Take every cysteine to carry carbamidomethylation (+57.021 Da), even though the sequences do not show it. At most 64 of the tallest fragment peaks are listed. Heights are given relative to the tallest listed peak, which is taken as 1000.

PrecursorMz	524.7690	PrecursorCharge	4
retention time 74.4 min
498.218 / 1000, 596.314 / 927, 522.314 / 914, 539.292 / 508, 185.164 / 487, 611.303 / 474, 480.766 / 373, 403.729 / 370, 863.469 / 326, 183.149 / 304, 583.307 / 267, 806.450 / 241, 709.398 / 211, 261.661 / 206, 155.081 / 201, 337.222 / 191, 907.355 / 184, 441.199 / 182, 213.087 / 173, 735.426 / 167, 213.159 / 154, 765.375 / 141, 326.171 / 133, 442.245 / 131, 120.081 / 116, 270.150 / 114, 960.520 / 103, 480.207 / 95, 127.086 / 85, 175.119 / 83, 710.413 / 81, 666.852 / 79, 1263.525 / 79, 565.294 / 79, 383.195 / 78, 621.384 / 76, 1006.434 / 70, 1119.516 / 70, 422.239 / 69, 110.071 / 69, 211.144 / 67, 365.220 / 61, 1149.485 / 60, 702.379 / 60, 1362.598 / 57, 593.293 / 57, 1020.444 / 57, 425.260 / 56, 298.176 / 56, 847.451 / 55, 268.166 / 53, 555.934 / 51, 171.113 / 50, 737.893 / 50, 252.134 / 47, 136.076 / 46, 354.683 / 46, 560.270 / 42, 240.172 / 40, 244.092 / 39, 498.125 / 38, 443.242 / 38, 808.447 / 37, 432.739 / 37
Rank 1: LVAFHDFSSDLENVPHLR
Confidence in the match: 99%
Formula: C95H142N26O28
Calculated mass: 2095.0487 Da
Mass error: -0.9 ppm
Bonds covered: 9 of 17
Organism: Rattus norvegicus
Observed mass: 2095.047 Da
Order not fixed by the main ion series: L1-V2, A3-F4, H5-D10, H16-L17
Peak assignments: 522.314 is y4; 185.164 is a2; 480.766 is y8-NH3^2; 261.661 is y4^2; 735.426 is y6; 213.159 is b2; 120.081 is immonium F; 960.520 is y8-NH3; 175.119 is y1; 621.384 is y5; 1119.516 is b10; 110.071 is immonium H; 425.260 is y3; 847.451 is y7-NH3; 555.934 is y14^3; 560.270 is b10^2; 432.739 is y7^2

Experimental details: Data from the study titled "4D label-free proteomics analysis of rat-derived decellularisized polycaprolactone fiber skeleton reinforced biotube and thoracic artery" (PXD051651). Source organism: Rattus norvegicus. Decellularized scaffolds trypsin-digested; peptides separated on EASY-nLC 1000 nano-UHPLC, NSI ionization, analysed label-free (4D) on Orbitrap Exploris 480. Sample details: material: decellularized polycaprolactone fiber reinforced biotube. Digestion enzyme: trypsin. Peptides were fragmented with HCD.